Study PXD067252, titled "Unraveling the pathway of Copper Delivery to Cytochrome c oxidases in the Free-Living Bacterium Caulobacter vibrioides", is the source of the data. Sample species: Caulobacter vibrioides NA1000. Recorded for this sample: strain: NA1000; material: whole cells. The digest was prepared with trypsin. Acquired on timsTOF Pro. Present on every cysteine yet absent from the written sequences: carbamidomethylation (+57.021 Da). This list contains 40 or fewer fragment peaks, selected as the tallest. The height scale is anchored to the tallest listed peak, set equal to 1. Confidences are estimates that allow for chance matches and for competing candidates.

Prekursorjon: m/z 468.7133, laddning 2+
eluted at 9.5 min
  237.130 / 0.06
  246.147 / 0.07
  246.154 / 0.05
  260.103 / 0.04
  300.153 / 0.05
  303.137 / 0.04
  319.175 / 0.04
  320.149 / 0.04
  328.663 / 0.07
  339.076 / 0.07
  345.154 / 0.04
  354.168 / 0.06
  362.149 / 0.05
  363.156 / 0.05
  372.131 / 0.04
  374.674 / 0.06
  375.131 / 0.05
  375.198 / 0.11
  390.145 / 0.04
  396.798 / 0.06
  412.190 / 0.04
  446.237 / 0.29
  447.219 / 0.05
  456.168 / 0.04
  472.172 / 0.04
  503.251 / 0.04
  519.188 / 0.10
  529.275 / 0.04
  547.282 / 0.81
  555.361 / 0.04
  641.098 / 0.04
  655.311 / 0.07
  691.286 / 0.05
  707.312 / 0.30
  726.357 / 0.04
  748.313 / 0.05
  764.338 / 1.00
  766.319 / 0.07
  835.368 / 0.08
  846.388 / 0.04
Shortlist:
  TAGCTAEAR | 99%
Molecular formula: C35H61N13O15S
Precursor error: -1.1 ppm
Source protein: thioredoxin-dependent peroxiredoxin (CCNA_01745, A0A0H3C7B2)
Stretches of unproven order: A8-R9
Annotation:
- 764.338: y7
- 547.282: y5
- 707.312: y6
- 446.237: y4
- 375.198: y3
- 835.368: y8
- 362.149: a4
- 246.154: y2
- 345.154: y6-H2O 2+
- 390.145: b4
- 529.275: y5-H2O
- 372.131: b4-H2O